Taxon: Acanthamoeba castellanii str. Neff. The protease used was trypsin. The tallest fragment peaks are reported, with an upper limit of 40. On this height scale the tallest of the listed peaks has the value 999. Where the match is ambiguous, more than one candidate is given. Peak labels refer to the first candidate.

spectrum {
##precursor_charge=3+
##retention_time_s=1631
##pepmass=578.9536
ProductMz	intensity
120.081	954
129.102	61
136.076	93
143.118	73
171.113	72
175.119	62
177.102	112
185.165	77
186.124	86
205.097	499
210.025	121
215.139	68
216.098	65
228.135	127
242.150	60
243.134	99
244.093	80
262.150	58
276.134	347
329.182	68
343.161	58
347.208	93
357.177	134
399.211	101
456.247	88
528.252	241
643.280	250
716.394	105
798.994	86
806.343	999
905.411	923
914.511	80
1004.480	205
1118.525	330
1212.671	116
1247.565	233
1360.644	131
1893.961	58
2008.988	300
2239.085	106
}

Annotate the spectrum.
y1 +R at 175.12; y2 +S at 262.15; y3 +H at 399.21; y4 +E at 528.25; y5 +D at 643.28; y6 +Y at 806.34; y7 +V at 905.41; y8 +V at 1004.48; y9 +N at 1118.53; y10 +E at 1247.57; y11 +L at 1360.64; b2 +FG at 205.10; b3 +A at 276.13; a2 at 177.10; int. AV-CO at 143.12; int. AV at 171.11; int. LE-CO at 215.14; int. EN-CO at 216.10; int. GAV at 228.14; int. LE at 243.13; int. EN at 244.09; int. ENV at 343.16; int. LEN at 357.18; int. VLEN at 456.25; F immonium at 120.08; Y immonium at 136.08

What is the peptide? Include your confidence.
FGAVLENVVYDEHSR, 0.99

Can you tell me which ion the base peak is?
The ion y6 gives the peak at m/z 806.343; it corresponds to the last 6 residues (YDEHSR), charge 1+.